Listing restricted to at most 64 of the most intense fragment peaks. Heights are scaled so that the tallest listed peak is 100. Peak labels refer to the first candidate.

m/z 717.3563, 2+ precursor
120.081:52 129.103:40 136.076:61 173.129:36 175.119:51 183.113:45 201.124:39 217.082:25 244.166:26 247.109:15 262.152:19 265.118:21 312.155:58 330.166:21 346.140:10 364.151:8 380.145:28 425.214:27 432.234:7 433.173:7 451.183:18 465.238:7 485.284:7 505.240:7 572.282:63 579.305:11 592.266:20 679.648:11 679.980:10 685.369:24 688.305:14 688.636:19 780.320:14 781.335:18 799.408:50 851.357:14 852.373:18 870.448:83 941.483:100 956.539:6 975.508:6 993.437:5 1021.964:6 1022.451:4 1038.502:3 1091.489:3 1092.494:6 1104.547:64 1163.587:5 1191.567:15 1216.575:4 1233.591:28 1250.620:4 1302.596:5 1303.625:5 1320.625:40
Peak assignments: 175.119: y1 +R, 262.152: y2 +S, 425.214: y3 +Y, 572.282: y4 +F, 685.369: y5 +I, 799.408: y6 +N, 870.448: y7 +A, 941.483: y8 +A, 1104.547: y9 +Y, 1233.591: y10 +E, 1320.625: y11 +S, 201.124: b2 +IS, 330.166: b3 +E, 1216.575: y10-NH3, 183.113: b2-H2O, 312.155: b3-H2O, 173.129: a2, 217.082: int SE, 346.140: int EYA-H2O, 364.151: int EYA, 380.145: int SEY, 451.183: int SEYA, 120.081: immonium F, 136.076: immonium Y
Proposed sequence: ISEYAANIFYSR
Posterior probability: 0.99
Alternative assignments: none found
Mods: none | Formula: C66H96N16O20 | Theoretical neutral mass: 1432.6987 Da | Mass error: -0.4 ppm | Intensity explained: 73% | Cleavages seen: 11 of 11 | Taxon: Mus musculus | Order not shown by the fragments: none

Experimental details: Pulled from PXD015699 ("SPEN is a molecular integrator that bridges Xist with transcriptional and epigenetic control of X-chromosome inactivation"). This sample is of Mus musculus origin. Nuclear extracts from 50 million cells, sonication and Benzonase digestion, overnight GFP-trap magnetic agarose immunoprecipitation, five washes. Experimental condition: material: nuclear extract; extract: GFP-trap immunoprecipitate. Proteolysis: trypsin. Instrument used: Q Exactive HF-X. Fragmentation used: HCD.